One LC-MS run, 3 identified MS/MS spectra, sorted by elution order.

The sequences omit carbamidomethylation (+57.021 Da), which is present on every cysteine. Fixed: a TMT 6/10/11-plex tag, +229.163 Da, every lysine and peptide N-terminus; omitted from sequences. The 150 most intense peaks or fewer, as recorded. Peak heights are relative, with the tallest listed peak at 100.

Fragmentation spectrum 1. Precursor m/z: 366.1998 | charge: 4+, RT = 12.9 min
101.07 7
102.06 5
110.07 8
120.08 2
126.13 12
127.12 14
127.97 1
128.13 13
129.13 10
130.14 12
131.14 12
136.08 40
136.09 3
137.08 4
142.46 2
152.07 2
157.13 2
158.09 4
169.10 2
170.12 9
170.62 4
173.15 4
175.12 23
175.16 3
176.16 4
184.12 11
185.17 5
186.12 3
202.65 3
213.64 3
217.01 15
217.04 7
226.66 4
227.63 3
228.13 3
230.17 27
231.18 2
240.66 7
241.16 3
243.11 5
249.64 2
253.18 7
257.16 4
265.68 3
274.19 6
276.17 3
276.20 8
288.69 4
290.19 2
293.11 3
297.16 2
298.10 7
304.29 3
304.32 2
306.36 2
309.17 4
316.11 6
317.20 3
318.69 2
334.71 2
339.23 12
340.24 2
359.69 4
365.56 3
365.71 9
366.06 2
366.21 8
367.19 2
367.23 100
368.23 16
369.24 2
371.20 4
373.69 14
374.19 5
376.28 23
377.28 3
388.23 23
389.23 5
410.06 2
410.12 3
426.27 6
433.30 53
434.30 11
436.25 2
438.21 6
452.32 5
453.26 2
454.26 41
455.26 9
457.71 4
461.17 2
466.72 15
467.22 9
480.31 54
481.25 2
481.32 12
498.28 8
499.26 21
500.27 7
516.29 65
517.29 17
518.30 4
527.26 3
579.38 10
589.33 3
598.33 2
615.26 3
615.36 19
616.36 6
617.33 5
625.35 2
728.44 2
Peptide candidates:
  SHYEEGPGK (prob. 0.99)
Peaks accounted for: 433.30 = y2, 454.26 = b2, 136.08 = imm(Y), 230.17 = whole tag, 376.28 = y1, 466.72 = b6++, 373.69 = b4++, 127.12 = tag reporter, 128.13 = tag reporter, 131.14 = tag reporter, 126.13 = tag reporter, 130.14 = tag reporter, 434.30 = y2 isotope, 129.13 = tag reporter, 455.26 = b2 isotope, 467.22 = b6++ isotope, 110.07 = imm(H), 298.10 = EEG-H2O internal, 438.21 = b5++, 316.11 = EEG internal, 426.27 = a2, 374.19 = b4++ isotope, 102.06 = imm(E), 137.08 = imm(Y) isotope, 309.17 = b3++, 457.71 = b6-H2O++, 317.20 = b1, 265.68 = y3++, 377.28 = y1 isotope, 227.63 = b2++, 589.33 = a3, 231.18 = whole tag isotope, 436.25 = b2-H2O
Likely also present: HLVQNVR (3+, m/z 365.56): 175.12 = y1, 274.19 = y2, 388.23 = y3, 480.31 = b2, 516.29 = y4, 579.38 = b3, 615.36 = y5, 728.44 = y6

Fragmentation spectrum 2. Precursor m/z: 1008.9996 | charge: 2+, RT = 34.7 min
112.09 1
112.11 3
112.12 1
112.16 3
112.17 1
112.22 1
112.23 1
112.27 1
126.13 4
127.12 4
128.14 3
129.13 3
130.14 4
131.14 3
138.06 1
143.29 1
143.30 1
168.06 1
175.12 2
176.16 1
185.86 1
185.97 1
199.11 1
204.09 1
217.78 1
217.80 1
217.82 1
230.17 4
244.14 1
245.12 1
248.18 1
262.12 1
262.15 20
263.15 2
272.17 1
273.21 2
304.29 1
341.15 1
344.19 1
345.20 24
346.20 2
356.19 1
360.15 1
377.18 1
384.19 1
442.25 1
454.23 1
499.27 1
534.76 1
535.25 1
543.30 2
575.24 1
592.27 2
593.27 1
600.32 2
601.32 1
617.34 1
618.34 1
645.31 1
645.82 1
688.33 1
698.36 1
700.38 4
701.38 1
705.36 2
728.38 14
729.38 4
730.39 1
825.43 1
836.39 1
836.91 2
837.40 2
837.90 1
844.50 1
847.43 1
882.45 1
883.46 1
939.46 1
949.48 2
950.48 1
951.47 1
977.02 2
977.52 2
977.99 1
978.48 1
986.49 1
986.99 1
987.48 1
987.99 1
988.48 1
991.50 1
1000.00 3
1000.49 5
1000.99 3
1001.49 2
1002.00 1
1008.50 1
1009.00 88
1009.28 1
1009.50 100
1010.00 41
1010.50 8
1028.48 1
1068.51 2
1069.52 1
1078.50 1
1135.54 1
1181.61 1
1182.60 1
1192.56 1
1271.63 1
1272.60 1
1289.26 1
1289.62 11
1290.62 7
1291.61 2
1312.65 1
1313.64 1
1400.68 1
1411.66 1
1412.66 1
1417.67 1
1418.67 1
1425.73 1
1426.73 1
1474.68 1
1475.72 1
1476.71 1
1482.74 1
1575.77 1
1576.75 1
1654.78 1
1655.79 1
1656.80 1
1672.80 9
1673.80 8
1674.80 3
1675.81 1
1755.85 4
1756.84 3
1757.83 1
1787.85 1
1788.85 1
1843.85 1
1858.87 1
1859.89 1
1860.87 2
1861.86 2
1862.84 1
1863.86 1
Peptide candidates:
  DPTGQPGGELMLGGTDSR (prob. 0.99)
Peaks accounted for: 1009.50 = parent++ isotope, 1009.00 = parent++, 1010.00 = parent++ 2nd isotope, 345.20 = b1, 262.15 = y2, 728.38 = b5, 1289.62 = y13, 1672.80 = y17, 1010.50 = parent++ 3rd isotope, 1673.80 = y17 isotope, 1290.62 = y13 isotope, 1000.49 = parent-NH3++, 230.17 = whole tag, 130.14 = tag reporter, 127.12 = tag reporter, 1755.85 = b16, 729.38 = b5 isotope, 700.38 = a5, 126.13 = tag reporter, 1000.00 = parent-H2O++, 129.13 = tag reporter, 131.14 = tag reporter, 128.14 = tag reporter, 1756.84 = b16 isotope, 1674.80 = y17 2nd isotope, 1000.99 = parent-NH3++ isotope, 346.20 = b1 isotope, 600.32 = b4, 837.40 = y17++ isotope, 592.27 = y6, 1291.61 = y13 2nd isotope, 836.91 = y17++, 543.30 = b3, 949.48 = y9, 263.15 = y2 isotope, 705.36 = y7, 1001.49 = parent-NH3++ 2nd isotope, 1068.51 = b9, 175.12 = y1, 1312.65 = b11, 1425.73 = b12, 384.19 = PTGQ internal, 1474.68 = y15, 1181.61 = b10, 950.48 = y9 isotope, 836.39 = y8, 1135.54 = y11, 1192.56 = y12, 1426.73 = b12 isotope, 1069.52 = b9 isotope, 245.12 = y2-NH3, 575.24 = y6-NH3, 1182.60 = b10 isotope, 535.25 = y5, 1655.79 = y17-NH3, 341.15 = PGGE internal, 593.27 = y6 isotope, 1417.67 = y14, 730.39 = b5 2nd isotope, 442.25 = b2, 1675.81 = y17 3rd isotope, 882.45 = b7, 1418.67 = y14 isotope, 377.18 = y3, 1482.74 = b13, 601.32 = b4 isotope, 1272.60 = y13-NH3, 645.31 = y13++, 939.46 = b8, 199.11 = PT internal, 645.82 = y13++ isotope, 688.33 = y7-NH3, 883.46 = b7 isotope, 825.43 = b6, 244.14 = y2-H2O, 1656.80 = y17-NH3 isotope, 112.09 = imm(R-NH3), 1654.78 = y17-H2O, 454.23 = PGGEL internal, 360.15 = y3-NH3

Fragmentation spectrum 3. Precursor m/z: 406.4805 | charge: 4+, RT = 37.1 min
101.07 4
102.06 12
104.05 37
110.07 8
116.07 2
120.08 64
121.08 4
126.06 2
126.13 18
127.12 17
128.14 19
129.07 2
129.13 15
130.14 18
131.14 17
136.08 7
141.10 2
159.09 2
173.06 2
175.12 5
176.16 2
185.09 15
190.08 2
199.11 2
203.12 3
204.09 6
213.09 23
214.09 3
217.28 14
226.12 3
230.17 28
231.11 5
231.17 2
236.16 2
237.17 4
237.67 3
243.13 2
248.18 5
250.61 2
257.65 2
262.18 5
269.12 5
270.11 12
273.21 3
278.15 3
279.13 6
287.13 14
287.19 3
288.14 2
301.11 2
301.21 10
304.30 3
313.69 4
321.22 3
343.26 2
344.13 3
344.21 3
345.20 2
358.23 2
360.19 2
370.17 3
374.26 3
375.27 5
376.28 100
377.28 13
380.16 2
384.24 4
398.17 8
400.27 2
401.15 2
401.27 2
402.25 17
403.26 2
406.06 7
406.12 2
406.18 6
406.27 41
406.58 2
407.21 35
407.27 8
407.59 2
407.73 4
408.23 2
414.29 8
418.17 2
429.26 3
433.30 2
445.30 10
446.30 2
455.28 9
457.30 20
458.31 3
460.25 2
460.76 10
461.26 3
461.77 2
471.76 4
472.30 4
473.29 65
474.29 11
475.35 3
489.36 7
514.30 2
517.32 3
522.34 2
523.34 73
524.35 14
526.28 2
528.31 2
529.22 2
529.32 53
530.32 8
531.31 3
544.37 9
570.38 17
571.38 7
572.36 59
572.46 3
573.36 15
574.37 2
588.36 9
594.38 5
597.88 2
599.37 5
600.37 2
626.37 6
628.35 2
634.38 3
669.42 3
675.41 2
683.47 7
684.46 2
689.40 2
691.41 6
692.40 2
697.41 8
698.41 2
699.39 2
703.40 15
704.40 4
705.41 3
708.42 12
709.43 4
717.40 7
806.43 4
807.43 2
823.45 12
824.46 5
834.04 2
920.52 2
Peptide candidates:
  ATAVMPDGQFK (prob. 0.99)
Peaks accounted for: 376.28 = y1, 523.34 = y2, 473.29 = b3, 120.08 = imm(F), 572.36 = b4, 104.05 = imm(M), 230.17 = whole tag, 213.09 = PD internal, 128.14 = tag reporter, 126.13 = tag reporter, 130.14 = tag reporter, 127.12 = tag reporter, 402.25 = b2, 131.14 = tag reporter, 129.13 = tag reporter, 703.40 = b5, 185.09 = PD-CO internal, 573.36 = b4 isotope, 524.35 = y2 isotope, 377.28 = y1 isotope, 270.11 = PDG internal, 823.45 = y5, 708.42 = y4, 445.30 = a3, 301.21 = b1, 460.76 = y6++, 455.28 = b3-H2O, 544.37 = a4, 398.17 = PDGQ internal, 691.41 = y4-NH3, 262.18 = y2++, 231.11 = VM internal, 824.46 = y5 isotope, 806.43 = y5-NH3, 384.24 = b2-H2O, 709.43 = y4 isotope, 121.08 = imm(F) isotope, 704.40 = b5 isotope, 101.07 = imm(Q), 461.26 = y6++ isotope, 634.38 = y3-NH3, 705.41 = b5 2nd isotope, 203.12 = VM-CO internal, 344.13 = MPD internal, 214.09 = PD internal isotope, 273.21 = a1, 374.26 = a2, 446.30 = a3 isotope, 526.28 = y7++, 403.26 = b2 isotope, 401.15 = MPDG internal, 231.17 = whole tag isotope, 807.43 = y5-NH3 isotope, 301.11 = DGQ internal, 692.40 = y4-NH3 isotope, 461.77 = y6++ 2nd isotope, 173.06 = DG internal

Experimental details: Source species: Rattus norvegicus. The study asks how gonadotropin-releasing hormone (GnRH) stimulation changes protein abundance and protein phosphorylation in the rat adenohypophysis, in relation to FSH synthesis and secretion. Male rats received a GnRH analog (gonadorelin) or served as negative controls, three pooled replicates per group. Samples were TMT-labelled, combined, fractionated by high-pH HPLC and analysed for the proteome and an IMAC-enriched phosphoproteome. Enzyme used for proteolysis: trypsin. Mass spectrometer: Q Exactive HF. Fragmentation method: HCD.